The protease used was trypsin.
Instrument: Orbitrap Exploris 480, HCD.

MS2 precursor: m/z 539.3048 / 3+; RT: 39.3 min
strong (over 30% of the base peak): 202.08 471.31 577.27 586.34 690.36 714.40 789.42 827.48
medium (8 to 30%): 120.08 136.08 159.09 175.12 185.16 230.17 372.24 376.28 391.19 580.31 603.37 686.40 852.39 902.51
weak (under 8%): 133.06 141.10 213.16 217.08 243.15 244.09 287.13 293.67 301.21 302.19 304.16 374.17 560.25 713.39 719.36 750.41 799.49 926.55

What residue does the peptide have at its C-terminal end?
Arginine, symbol R.

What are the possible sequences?
[TMT6plex]-AAVDQLVIWSER
Reliability: 0.99

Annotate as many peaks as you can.
159.09 [immonium W]; 175.12 [y1]; 185.16 [int(LV-CO)]; 213.16 [int(LV)]; 217.08 [int(SE)]; 230.17 [cleaved tag]; 244.09 [int(DQ)]; 287.13 [y2-NH3]; 301.21 [b1]; 304.16 [y2]; 372.24 [b2]; 374.17 [y3-NH3]; 391.19 [y3]; 471.31 [b3]; 560.25 [y4-NH3]; 577.27 [y4]; 586.34 [b4]; 686.40 [a5]; 690.36 [y5]; 714.40 [b5]; 789.42 [y6]; 799.49 [a6]; 827.48 [b6]; 902.51 [y7]; 926.55 [b7]

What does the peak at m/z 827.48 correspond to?
Ion: b6. m/z: 827.48. Corresponds to the first 6 residues (AAVDQL), charge 1+.